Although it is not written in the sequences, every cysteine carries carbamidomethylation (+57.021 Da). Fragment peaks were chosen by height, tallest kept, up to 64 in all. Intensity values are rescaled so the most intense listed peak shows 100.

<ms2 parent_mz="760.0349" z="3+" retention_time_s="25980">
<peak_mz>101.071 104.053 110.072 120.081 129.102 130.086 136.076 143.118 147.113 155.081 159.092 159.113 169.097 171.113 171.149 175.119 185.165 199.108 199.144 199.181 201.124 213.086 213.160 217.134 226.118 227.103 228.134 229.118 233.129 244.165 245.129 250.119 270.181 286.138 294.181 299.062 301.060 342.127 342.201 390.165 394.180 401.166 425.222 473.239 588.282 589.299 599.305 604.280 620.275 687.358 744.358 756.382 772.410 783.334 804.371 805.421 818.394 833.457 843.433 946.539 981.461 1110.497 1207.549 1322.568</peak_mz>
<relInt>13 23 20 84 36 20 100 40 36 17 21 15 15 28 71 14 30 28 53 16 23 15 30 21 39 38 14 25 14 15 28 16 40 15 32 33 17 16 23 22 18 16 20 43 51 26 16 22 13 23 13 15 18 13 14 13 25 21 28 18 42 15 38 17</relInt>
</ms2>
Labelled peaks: 147.113 -> y1 | 294.181 -> y2 | 425.222 -> y3 | 588.282 -> y4 | 687.358 -> y5 | 818.394 -> y6 | 981.461 -> y7 | 1110.497 -> y8 | 1207.549 -> y9 | 604.280 -> y9^2+ | 1322.568 -> y10 | 199.144 -> b2 | 270.181 -> b3 | 599.305 -> b6 | 843.433 -> b8 | 129.102 -> y1-H2O | 130.086 -> y1-NH3 | 171.149 -> a2 | 143.118 -> int VA-CO | 171.113 -> int VA | 199.108 -> int PE-CO | 201.124 -> int ID-CO | 213.086 -> int DP | 217.134 -> int PF-CO | 227.103 -> int PE | 229.118 -> int ID | 245.129 -> int PF | 286.138 -> int AVN(+0.98) | 342.127 -> int DPE | 390.165 -> int PEY | 394.180 -> int YMV | 401.166 -> int AVN(+0.98)D | 473.239 -> int DPFI | 620.275 -> int PEYMV | 783.334 -> int PEYMVY | 104.053 -> imm M | 120.081 -> imm F | 136.076 -> imm Y
Hits:
  VVAVN(+0.98)DPFIDPEYMVYMFK [98%]
Mods: deamidation on N5
Molecular formula: C108H156N20O30S2
Source protein: Glyceraldehyde-3-phosphate dehydrogenase, testis-specific (GAPDHS, O14556)
Protein's organism: Homo sapiens
Order not fixed by the main ion series: V4-D6, P7-F8

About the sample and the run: The material is from Homo sapiens. Conditions of this sample: material: ejaculated spermatozoa. Protease for the digest: trypsin. The method of fragmentation was HCD.